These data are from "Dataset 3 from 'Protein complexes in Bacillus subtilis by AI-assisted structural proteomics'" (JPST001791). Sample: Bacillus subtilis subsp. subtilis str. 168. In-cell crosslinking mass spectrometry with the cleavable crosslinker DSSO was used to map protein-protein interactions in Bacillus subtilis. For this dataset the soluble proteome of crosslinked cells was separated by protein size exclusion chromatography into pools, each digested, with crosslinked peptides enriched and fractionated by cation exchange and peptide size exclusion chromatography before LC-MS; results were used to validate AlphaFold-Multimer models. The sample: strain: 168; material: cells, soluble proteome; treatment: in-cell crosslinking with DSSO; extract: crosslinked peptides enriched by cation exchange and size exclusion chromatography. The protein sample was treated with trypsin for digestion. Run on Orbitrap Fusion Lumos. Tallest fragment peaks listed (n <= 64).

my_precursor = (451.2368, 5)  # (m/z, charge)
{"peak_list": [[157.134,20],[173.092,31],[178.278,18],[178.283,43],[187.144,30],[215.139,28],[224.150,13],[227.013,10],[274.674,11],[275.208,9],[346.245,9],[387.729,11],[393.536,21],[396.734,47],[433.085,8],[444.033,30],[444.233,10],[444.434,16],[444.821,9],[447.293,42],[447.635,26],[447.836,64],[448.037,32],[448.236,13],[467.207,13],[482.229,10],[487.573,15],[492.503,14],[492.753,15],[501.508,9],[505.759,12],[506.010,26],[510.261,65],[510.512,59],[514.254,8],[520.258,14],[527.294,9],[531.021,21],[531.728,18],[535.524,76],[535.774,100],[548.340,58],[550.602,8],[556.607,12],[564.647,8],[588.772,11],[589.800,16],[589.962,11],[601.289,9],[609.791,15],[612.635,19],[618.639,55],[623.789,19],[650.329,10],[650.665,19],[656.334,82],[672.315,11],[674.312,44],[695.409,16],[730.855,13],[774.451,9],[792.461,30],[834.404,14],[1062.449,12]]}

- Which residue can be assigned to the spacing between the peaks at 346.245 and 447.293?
  Gap of 101.048 observed, consistent with residue mass 101.048 for threonine (T).

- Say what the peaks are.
  y2 +KK 275.21
y3 +A 346.25
y4 +T 447.29
y4(2+) 224.15
y5 +T 548.34
y5(2+) 274.67
y6 +F 695.41
y7 +P 792.46
y7(2+) 396.73
y14(2+) 834.40
y14(3+) 556.61
y16(3+) +SV 618.64
y17(3+) +L 656.33
b2 +IT 215.14
b13(2+) 730.86
b13(3+) 487.57
y7-H2O 774.45
y7-H2O(2+) 387.73
a2 187.14
parent-H2O(5+) 447.64
parent-NH3(5+) 447.84
parent-NH3(5+) 13C 448.04
parent-NH3(5+) 13C2 448.24

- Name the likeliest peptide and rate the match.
  ITALSVHVHDEEEPFTTAKK, 99%

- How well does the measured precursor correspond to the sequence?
  Computed m/z 451.2370, giving -0.4 ppm error.

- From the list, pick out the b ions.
  b2 and b13.

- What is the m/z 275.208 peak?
  The peak at m/z 275.208 belongs to y2, i.e. the last 2 residues (KK), charge 1+.

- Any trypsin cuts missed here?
  After K19; 1 in total.